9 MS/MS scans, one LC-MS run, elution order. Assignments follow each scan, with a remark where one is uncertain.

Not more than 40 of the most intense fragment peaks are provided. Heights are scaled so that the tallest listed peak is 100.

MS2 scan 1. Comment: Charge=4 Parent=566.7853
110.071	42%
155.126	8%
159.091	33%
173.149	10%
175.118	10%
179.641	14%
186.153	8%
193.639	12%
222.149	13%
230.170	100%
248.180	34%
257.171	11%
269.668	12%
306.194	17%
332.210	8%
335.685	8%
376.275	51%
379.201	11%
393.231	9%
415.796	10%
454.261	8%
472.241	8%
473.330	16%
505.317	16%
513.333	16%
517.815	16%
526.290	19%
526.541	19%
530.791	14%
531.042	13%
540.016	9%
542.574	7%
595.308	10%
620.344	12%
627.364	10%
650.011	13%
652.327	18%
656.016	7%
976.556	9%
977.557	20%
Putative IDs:
1. [TMT6plex]-RM[Oxidation]SC[Carbamidomethyl]S[Phospho]WPGK[TMT6plex]DEK[TMT6plex] 0.55
2. [TMT6plex]-RM[Oxidation]S[Phospho]C[Carbamidomethyl]SWPGK[TMT6plex]DEK[TMT6plex] 0.35
These differ only in where the modification sits.
Interpreted peaks under the best match:
- 159.09: Imm-W
- 193.64: b1^2
- 230.17: whole tag
- 376.28: y1
- 505.32: y2
- 517.82: y5^2
- 627.36: internal PGK[TMT6plex]D

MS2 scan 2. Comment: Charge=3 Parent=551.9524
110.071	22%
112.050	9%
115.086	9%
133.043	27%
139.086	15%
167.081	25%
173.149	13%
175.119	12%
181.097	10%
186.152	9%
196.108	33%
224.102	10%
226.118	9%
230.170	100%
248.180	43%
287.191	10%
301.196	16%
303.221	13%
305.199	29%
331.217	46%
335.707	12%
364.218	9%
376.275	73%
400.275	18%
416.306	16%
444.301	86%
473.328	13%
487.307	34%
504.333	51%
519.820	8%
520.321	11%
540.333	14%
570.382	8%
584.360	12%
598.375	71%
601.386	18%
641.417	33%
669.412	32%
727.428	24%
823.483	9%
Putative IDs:
1. [TMT6plex]-TLPGAC[Carbamidomethyl]GS[Phospho]PQK[TMT6plex] 0.99
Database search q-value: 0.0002
Interpreted peaks:
- 133.04: Imm-C(cam)
- 226.12: internal PQ
- 230.17: whole tag
- 301.20: y3^2
- 303.22: a1
- 331.22: b1
- 335.71: y4-H3PO4^2
- 364.22: y5-H3PO4^2
- 376.28: y1
- 416.31: a2
- 444.30: b2
- 487.31: y2-NH3
- 504.33: y2
- 570.38: a4
- 584.36: y3-NH3
- 598.38: b4
- 601.39: y3
- 641.42: a5
- 669.41: b5
- 727.43: y5-H3PO4

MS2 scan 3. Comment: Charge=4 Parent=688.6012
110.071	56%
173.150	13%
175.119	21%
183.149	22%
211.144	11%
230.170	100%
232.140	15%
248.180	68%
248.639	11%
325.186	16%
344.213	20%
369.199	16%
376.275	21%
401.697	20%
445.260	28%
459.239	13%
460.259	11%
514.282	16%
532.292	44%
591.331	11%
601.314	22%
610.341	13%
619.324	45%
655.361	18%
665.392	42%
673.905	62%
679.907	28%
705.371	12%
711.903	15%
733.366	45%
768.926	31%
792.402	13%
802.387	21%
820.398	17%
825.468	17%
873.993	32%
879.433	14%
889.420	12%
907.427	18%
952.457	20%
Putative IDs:
1. [TMT6plex]-NTSSNSSPLNLK[TMT6plex]GSS[Phospho]EQLHGR 0.60
2. [TMT6plex]-NTSSNSSPLNLK[TMT6plex]GS[Phospho]SEQLHGR 0.40
These differ only in where the modification sits.
Interpreted peaks under the best match:
- 110.07: Imm-H
- 175.12: y1
- 183.15: internal PL-CO
- 211.14: internal PL
- 230.17: whole tag
- 232.14: y2
- 325.19: internal PLN
- 344.21: b1
- 369.20: y3
- 445.26: b2
- 514.28: b3-H2O
- 532.29: b3
- 591.33: a4
- 601.31: b4-H2O
- 610.34: y5
- 619.32: b4
- 655.36: y10-H3PO4^2
- 705.37: a5
- 711.90: y11-H3PO4^2
- 733.37: b5
- 768.93: y12-H3PO4^2
- 792.40: a6
- 802.39: b6-H2O
- 820.40: b6
- 825.47: y13-H3PO4^2
- 873.99: y14-H3PO4^2
- 879.43: a7
- 889.42: b7-H2O
- 907.43: b7
- 952.46: y9-H3PO4

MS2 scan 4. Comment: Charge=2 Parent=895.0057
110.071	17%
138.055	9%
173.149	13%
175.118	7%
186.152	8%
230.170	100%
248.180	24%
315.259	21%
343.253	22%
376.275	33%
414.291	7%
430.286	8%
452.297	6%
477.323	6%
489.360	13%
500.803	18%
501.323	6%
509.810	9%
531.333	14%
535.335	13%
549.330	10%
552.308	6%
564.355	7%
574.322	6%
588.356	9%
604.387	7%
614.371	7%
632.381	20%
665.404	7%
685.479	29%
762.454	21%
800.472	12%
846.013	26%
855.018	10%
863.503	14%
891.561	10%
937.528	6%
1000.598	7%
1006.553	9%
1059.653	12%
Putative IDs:
1. [TMT6plex]-LSTTPAHS[Phospho]PVLK[TMT6plex] 0.99
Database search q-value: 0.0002
Interpreted peaks:
- 110.07: Imm-H
- 230.17: whole tag
- 315.26: a1
- 343.25: b1
- 376.28: y1
- 430.29: b2
- 489.36: y2
- 531.33: b3
- 552.31: b9-H3PO4^2
- 604.39: a4
- 614.37: b4-H2O
- 632.38: b4
- 685.48: y4
- 800.47: b6
- 846.01: p-H3PO4^2
- 891.56: y6-H3PO4
- 937.53: b7
- 1006.55: b8-H3PO4
- 1059.65: y8-H3PO4

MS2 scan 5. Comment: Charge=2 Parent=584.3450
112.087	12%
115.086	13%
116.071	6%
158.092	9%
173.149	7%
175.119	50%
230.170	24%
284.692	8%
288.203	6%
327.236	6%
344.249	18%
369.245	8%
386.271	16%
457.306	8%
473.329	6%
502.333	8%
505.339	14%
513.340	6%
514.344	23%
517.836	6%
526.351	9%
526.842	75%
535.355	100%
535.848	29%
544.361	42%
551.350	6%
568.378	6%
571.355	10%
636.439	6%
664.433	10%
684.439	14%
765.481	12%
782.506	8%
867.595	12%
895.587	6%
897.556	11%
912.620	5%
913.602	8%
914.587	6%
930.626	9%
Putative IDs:
1. [TMT6plex]-RLS[Phospho]LTLR 0.98
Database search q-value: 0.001
Interpreted peaks:
- 112.09: Imm-R-NH3
- 158.09: y1-NH3
- 175.12: y1
- 230.17: whole tag
- 288.20: y2
- 386.27: b1
- 502.33: y4
- 535.36: p-H3PO4^2
- 568.38: b3-H3PO4
- 571.36: y5-H3PO4
- 684.44: y6-H3PO4
- 782.51: b5-H3PO4
- 895.59: b6-H3PO4

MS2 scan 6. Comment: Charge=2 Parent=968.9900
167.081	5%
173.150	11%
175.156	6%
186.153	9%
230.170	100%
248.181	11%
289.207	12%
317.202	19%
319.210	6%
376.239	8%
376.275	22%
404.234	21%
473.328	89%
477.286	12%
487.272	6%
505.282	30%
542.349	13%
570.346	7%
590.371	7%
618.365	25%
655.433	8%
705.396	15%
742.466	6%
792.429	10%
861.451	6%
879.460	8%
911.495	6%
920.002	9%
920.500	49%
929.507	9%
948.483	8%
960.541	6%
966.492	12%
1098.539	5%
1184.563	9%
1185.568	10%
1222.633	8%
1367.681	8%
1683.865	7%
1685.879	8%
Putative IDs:
1. [TMT6plex]-SSTLSSSSMSLS[Phospho]PK[TMT6plex] 0.99
Interpreted peaks:
- 230.17: whole tag
- 289.21: a1
- 317.20: b1
- 376.24: a2
- 376.28: y1
- 404.23: b2
- 473.33: y2
- 477.29: a3
- 487.27: b3-H2O
- 505.28: b3
- 542.35: y3-H3PO4
- 590.37: a4
- 618.37: b4
- 655.43: y4-H3PO4
- 705.40: b5
- 742.47: y5-H3PO4
- 792.43: b6
- 861.45: b7-H2O
- 879.46: b7
- 920.00: p-H3PO4^2
- 948.48: b8-H2O
- 960.54: y7-H3PO4
- 966.49: b8
- 1184.56: b10
- 1185.57: b10 13C

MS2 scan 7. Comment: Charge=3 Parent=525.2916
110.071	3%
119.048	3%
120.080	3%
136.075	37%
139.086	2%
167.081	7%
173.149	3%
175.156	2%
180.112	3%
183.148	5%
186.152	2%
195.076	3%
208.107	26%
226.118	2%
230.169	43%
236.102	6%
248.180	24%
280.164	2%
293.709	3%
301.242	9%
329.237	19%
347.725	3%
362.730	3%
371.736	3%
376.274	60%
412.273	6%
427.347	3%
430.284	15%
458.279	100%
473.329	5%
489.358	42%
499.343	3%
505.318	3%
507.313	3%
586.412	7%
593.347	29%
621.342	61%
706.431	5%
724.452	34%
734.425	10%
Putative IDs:
1. [TMT6plex]-VEYISS[Phospho]PLK[TMT6plex] 0.70
2. [TMT6plex]-VEYIS[Phospho]SPLK[TMT6plex] 0.25
These differ only in where the modification sits.
Interpreted peaks under the best match:
- 136.08: Imm-Y
- 230.17: whole tag
- 293.71: y3^2
- 301.24: a1
- 329.24: b1
- 371.74: y5-H3PO4^2
- 376.27: y1
- 430.28: a2
- 458.28: b2
- 489.36: y2
- 586.41: y3
- 593.35: a3
- 621.34: b3
- 706.43: a4
- 734.43: b4

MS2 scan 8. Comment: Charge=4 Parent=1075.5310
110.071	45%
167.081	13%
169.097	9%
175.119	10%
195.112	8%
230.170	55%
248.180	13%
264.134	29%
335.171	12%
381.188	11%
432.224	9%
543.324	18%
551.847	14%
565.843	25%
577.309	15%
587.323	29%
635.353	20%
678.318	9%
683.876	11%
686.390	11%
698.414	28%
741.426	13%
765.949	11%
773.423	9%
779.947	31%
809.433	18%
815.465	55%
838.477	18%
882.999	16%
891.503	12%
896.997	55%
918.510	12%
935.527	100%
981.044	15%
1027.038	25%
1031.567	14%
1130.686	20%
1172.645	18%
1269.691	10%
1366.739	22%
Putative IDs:
1. [TMT6plex]-LEDVSK[TMT6plex]PPAYAYPATPSSHPTS[Phospho]PPPAS[Phospho]PPPTPGITR 0.60
2. [TMT6plex]-LEDVSK[TMT6plex]PPAYAYPATPSS[Phospho]HPTSPPPAS[Phospho]PPPTPGITR 0.15
3. [TMT6plex]-LEDVSK[TMT6plex]PPAYAYPATPS[Phospho]SHPTSPPPAS[Phospho]PPPTPGITR 0.10
4. [TMT6plex]-LEDVSK[TMT6plex]PPAYAYPAT[Phospho]PSSHPTSPPPAS[Phospho]PPPTPGITR 0.05
These differ only in where the modification sits.
Interpreted peaks under the best match:
- 110.07: Imm-H
- 169.10: internal PA
- 175.12: y1
- 195.11: internal PP
- 230.17: whole tag
- 543.32: y5
- 565.84: b6^2
- 587.32: b3
- 635.35: y13-H3PO4^2
- 683.88: y14-H3PO4^2
- 686.39: b4
- 698.41: b9^2
- 741.43: y7
- 773.42: b5
- 779.95: b10^2
- 815.47: b11^2
- 838.48: y8
- 897.00: b12^2
- 918.51: y9-NH3
- 935.53: y9
- 981.04: b14^2
- 1031.57: b15^2
- 1130.69: b6
- 1172.65: y12-H3PO4
- 1269.69: y13-H3PO4
- 1366.74: y14-H3PO4

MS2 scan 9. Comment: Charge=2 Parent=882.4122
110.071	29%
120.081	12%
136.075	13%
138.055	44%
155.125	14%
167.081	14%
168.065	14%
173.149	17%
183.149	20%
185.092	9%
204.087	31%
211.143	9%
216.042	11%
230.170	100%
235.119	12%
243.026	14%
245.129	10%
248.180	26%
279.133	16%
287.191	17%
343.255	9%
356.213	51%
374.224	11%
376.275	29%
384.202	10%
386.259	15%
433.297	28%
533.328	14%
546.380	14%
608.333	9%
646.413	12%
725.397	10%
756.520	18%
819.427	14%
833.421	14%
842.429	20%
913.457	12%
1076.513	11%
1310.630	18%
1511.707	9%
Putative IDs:
1. [TMT6plex]-GS[Phospho]PHYFSPFRPY 0.85
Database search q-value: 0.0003
Interpreted peaks:
- 110.07: Imm-H
- 120.08: Imm-F
- 136.08: Imm-Y
- 230.17: whole tag
- 279.13: y2
- 287.19: b1
- 356.21: b2-H3PO4
- 833.42: p-H3PO4^2
- 913.46: y7
- 1076.51: y8
- 1310.63: y10

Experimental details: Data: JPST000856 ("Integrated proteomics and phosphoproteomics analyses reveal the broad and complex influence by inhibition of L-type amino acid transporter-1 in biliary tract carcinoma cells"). Sample source (organism): Homo sapiens. Experimental condition: strain: HuCCT1; material: biliary tract cancer cells; extract: IMAC phosphopeptide enrichment. Proteolytic enzyme: trypsin. Instrument: Q Exactive.